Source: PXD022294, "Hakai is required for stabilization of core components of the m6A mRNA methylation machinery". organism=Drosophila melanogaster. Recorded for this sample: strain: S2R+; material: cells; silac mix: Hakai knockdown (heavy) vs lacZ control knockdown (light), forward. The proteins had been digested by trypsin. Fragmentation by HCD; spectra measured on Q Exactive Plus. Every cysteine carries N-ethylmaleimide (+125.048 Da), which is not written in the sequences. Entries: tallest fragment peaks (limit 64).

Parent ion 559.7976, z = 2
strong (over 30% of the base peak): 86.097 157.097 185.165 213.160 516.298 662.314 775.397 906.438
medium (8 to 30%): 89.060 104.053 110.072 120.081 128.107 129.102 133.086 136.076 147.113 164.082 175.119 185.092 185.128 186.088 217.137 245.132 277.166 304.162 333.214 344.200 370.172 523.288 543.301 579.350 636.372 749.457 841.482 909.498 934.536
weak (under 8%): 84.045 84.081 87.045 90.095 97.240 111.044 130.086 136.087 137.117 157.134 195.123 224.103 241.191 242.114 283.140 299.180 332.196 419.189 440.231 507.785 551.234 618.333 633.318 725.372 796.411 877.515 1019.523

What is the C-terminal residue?
Arginine [R].

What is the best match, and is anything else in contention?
{"VLMISNEFR[Label:13C(6)15N(4)]": "99%"}

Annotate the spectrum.
185.128  y1
332.196  y2
662.314  y5
775.397  y6
906.438  y7
1019.523  y8
213.160  b2
344.200  b3
185.165  a2
217.137  internal-LM-28
245.132  internal-LM
84.045  imm(E-18)
86.097  imm(L/I)
104.053  imm(M)
120.081  imm(F)

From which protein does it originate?
Putative apoptosis-inducing factor 1, mitochondrial (AIF, Q9VQ79), residues 282 to 290; the same sequence is also encoded elsewhere (other genes: 1).

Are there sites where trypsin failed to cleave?
Zero.

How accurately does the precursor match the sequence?
The calculated m/z comes out at 559.7987, for an error of -2.0 ppm.